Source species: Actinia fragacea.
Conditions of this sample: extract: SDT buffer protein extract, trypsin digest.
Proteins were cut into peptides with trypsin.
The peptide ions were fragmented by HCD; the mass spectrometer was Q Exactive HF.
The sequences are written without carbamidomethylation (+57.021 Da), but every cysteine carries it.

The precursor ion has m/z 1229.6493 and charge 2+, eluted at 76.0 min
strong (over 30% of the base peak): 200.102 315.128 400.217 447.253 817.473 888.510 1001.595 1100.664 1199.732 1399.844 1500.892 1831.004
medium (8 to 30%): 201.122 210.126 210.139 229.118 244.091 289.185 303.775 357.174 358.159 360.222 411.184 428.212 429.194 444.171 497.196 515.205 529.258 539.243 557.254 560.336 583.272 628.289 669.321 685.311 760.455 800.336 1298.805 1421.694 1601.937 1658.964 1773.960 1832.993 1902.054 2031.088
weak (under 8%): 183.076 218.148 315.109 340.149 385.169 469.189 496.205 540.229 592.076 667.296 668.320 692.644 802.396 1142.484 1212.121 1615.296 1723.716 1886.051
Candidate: AQDIEAGDGTTTVVVIAGSLLSAAAK
Certainty: 0.99
Runners-up: none found
Calculated monoisotopic mass: 2457.2962 Da
Precursor error: -5.0 ppm
Observed mass: 2457.284 Da
Order taken from the database: A1-Q2, S19-L20, A25-K26
Labelled peaks: b2-NH3 = 183.076; b2 = 200.102; y2-NH3 = 201.122; y2 = 218.148; internal-DI = 229.118; internal-QD = 244.091; y3 = 289.185; b3 = 315.128; internal-DIE-H2O = 340.149; internal-QDI = 357.174; internal-DIE = 358.159; y4 = 360.222; a4 = 400.217; b4-NH3 = 411.184; b4 = 428.212; internal-DIEA = 429.194; y5 = 447.253; a5 = 529.258; b5-H2O = 539.243; b5-NH3 = 540.229; b5 = 557.254; y6 = 560.336; b6 = 628.289; b7-H2O = 667.296; b7 = 685.311; y8 = 760.455; b8 = 800.336; y9 = 817.473; y10 = 888.510; y11 = 1001.595; y12 = 1100.664; b12-H2O = 1142.484; y13 = 1199.732; y14 = 1298.805; y15 = 1399.844; y16 = 1500.892; y17 = 1601.937; y18 = 1658.964; y20 = 1831.004; y21 = 1902.054; y22 = 2031.088